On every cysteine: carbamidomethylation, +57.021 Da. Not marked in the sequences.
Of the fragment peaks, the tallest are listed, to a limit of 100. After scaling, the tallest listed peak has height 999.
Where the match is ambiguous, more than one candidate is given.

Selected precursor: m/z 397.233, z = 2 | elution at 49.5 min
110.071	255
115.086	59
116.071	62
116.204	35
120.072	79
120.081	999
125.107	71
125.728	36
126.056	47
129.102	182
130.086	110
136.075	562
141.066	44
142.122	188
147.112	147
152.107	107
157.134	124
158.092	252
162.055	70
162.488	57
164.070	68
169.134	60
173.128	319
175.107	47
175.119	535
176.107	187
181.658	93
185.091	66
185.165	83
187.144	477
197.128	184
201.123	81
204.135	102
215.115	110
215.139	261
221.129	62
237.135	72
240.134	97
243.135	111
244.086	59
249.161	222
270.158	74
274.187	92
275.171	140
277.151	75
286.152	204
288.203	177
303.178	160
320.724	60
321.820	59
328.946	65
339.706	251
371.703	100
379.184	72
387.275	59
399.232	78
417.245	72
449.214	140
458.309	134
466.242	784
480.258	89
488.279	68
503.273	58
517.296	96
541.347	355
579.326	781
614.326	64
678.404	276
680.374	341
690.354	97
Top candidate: LTIYAGR (prob. 95%)
Modified residues: none; Formula: C36H60N10O10; Cleavages seen: 5 of 6; Taxon: Mycobacterium tuberculosis; Precursor neutral mass: 792.451 Da; Order not shown by the fragments: A5-G6
Marked peaks: imm. Y 136.075; y1-NH3 158.092; y1 175.119; a2 187.144; b2-H2O 197.128; y2-NH3 215.115; b2 215.139; y3-NH3 286.152; y3 303.178; y4-NH3 449.214; y4 466.242; y5 579.326; y6 680.374

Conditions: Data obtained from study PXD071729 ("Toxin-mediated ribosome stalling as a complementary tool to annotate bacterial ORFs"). Source species: Mycobacterium tuberculosis H37Rv. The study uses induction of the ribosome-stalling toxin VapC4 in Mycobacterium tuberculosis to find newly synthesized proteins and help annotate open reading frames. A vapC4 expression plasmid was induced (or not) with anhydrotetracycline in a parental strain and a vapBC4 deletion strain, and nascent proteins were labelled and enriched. Protein digestion was performed with trypsin. Data acquired on Orbitrap Eclipse.